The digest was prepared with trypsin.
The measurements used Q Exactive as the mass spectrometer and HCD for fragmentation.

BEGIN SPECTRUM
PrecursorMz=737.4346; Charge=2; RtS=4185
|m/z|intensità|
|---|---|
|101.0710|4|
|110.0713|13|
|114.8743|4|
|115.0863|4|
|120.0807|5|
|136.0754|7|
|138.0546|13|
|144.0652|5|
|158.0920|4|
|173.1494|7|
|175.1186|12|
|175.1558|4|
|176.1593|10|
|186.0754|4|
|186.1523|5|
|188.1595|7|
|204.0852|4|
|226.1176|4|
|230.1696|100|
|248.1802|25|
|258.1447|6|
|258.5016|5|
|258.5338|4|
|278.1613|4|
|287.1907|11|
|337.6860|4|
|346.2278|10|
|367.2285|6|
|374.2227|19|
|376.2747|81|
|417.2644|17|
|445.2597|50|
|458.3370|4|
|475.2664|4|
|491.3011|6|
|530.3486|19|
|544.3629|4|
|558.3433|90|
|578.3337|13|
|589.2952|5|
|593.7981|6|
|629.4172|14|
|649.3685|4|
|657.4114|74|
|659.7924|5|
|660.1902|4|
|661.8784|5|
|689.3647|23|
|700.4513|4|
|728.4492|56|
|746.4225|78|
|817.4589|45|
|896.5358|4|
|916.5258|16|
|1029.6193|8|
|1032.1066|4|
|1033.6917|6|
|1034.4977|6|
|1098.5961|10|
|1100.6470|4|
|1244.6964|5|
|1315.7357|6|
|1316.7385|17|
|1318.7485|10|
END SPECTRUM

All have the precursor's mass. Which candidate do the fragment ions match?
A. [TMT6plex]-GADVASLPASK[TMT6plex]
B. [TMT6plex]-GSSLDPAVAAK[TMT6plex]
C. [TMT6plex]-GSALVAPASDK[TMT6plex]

Choice C, [TMT6plex]-GSALVAPASDK[TMT6plex]. b and y ions with a match: 3 for A, 6 for B and 17 for C.

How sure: 99%
Fragment assignments: 376.2747 [y_1+], 491.3011 [y_2+], 578.3337 [y_3+], 649.3685 [y_4+], 746.4225 [y_5+], 817.4589 [y_6+], 916.5258 [y_7+], 1029.6193 [y_8+], 1100.6470 [y_9+], 287.1907 [b_1+], 374.2227 [b_2+], 445.2597 [b_3+], 558.3433 [b_4+], 657.4114 [b_5+], 728.4492 [b_6+], 896.5358 [b_8+], 1098.5961 [b_10+], 346.2278 [a_2+], 417.2644 [a_3+], 530.3486 [a_4+], 629.4172 [a_5+], 700.4513 [a_6+], 230.1696 [tag ion]